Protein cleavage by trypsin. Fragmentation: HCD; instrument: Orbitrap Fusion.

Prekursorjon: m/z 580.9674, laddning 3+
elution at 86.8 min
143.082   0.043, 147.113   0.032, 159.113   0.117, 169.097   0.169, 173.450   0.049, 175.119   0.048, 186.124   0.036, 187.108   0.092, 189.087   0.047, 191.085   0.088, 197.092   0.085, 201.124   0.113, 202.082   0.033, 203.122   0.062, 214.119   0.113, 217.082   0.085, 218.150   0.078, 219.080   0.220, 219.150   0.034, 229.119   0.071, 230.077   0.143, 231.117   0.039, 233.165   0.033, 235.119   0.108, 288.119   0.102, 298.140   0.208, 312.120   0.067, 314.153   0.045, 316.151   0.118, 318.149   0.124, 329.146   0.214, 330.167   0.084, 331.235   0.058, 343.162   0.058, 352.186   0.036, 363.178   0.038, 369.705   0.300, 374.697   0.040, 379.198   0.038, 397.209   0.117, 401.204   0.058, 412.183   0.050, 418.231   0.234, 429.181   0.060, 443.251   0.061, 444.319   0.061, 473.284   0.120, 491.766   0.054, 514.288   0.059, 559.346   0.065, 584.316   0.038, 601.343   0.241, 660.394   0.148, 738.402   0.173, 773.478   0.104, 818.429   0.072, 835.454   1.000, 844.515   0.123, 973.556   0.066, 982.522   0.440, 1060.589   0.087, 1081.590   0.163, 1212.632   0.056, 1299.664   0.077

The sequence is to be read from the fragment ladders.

Precursor m/z = 580.9674, charge = 3+, neutral mass = 1739.880 Da.

Reading from the C-terminal end, the y series starts at water plus a proton (19.018):
y1 175.119: +156.101 = R
y 473.284: +298.165 = an unassigned stretch
y 601.343: +128.059 = Q
y 738.402: +137.059 = H
y 835.454: +97.052 = P
y 982.522: +147.068 = F
y 1081.590: +99.068 = V
y 1212.632: +131.042 = M
y 1299.664: +87.032 = S
MH+ exceeds the last y ion by 441.22, corresponding to an unassigned stretch

b ladder, read from the N-terminal end, beginning with a proton (1.007):
b2 214.119: +213.112 = perhaps G + R, or N + V (order unknown)
b3 329.146: +115.027 = D

Between the cleavages of b 329.146 and y 1299.664, by the precursor mass: 113.08 = L/I

So far the sequence reads [213.112]DLSMVFPHQ[298.165]R, with masses in place of the unread parts. L is written for L/I.

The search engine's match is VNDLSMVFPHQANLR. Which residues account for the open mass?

VN weighs 213.111, for the gap of 213.112.
ANL weighs 298.164, for the gap of 298.165.
Its calculated mass is 1739.878 Da, and the precursor gives 1739.880.

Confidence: confident
Peak identities: 175.119 is y1; 473.284 is y4; 601.343 is y5; 738.402 is y6; 369.705 is y6^2; 835.454 is y7; 418.231 is y7^2; 982.522 is y8; 491.766 is y8^2; 1081.590 is y9; 1212.632 is y10; 1299.664 is y11; 214.119 is b2; 329.146 is b3; 584.316 is y5-NH3; 818.429 is y7-NH3; 197.092 is b2-NH3; 312.120 is b3-NH3; 186.124 is a2; 191.085 is int. SM-CO; 201.124 is int. LS; 202.082 is int. ND-CO; 203.122 is int. MV-CO; 219.080 is int. SM; 229.119 is int. DL; 230.077 is int. ND; 231.117 is int. MV; 235.119 is int. PH; 298.140 is int. DLS-H2O; 316.151 is int. DLS; 318.149 is int. SMV; 343.162 is int. NDL; 363.178 is int. PHQ